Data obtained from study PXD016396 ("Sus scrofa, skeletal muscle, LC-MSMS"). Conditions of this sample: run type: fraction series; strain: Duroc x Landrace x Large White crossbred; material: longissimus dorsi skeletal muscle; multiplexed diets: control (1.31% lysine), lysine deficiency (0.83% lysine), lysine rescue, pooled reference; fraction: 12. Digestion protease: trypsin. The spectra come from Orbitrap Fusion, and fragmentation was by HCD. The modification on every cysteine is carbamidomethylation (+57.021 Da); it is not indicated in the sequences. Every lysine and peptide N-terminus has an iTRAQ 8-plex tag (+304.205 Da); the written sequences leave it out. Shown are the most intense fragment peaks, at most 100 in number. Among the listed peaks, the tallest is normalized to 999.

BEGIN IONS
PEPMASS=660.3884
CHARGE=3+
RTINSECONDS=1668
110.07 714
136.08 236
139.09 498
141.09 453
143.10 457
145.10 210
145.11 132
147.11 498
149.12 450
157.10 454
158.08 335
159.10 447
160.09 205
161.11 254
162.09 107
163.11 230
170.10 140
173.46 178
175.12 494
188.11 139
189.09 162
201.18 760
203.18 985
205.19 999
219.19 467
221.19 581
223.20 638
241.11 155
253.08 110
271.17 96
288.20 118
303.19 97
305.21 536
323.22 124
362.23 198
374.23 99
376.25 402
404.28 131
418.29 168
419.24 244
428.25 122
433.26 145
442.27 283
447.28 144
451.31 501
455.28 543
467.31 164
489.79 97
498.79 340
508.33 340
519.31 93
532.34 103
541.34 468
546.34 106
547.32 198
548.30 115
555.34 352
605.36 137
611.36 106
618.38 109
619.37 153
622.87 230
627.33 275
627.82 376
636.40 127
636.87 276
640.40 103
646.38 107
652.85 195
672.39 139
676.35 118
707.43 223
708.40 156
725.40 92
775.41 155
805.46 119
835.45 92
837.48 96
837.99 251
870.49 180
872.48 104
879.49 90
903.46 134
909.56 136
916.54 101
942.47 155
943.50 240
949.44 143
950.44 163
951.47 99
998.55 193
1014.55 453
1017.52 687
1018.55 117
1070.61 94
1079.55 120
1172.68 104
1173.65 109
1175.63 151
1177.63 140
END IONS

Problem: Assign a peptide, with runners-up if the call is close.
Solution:
* GKDSLYAQGK: 99%

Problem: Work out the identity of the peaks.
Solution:
136.08: Y immonium
362.23: b1
451.31: y1
455.28: b3++
489.79: b4-H2O++
498.79: b4++
508.33: y2
546.34: b5-H2O++
555.34: b5++
618.38: y3-H2O
619.37: y3-NH3
636.40: y3
636.87: b6++
672.39: b7++
707.43: y4
870.49: y5
909.56: b3
1070.61: y7